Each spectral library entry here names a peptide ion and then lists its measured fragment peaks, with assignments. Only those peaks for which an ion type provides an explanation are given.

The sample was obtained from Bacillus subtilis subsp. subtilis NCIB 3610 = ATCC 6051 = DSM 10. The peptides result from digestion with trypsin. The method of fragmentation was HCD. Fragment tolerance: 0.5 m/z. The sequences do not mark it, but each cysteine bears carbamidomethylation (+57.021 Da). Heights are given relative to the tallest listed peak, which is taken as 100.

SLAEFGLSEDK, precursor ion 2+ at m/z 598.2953
<201.05, 83> b2
<272.19, 37> b3
<373.09, 19> a4 or y3-H2O
<401.16, 17> b4
<460.08, 12> y4-H2O
<478.06, 46> y4
<589.43, 17> parent-H2O++
<591.22, 12> y5
<648.21, 60> y6
<649.23, 15> y6 iso1
<795.39, 75> y7
<796.45, 14> y7 iso1
<924.33, 35> y8
<925.38, 16> y8 iso1
<995.40, 100> y9
<996.41, 35> y9 iso1
Confidence: 0.99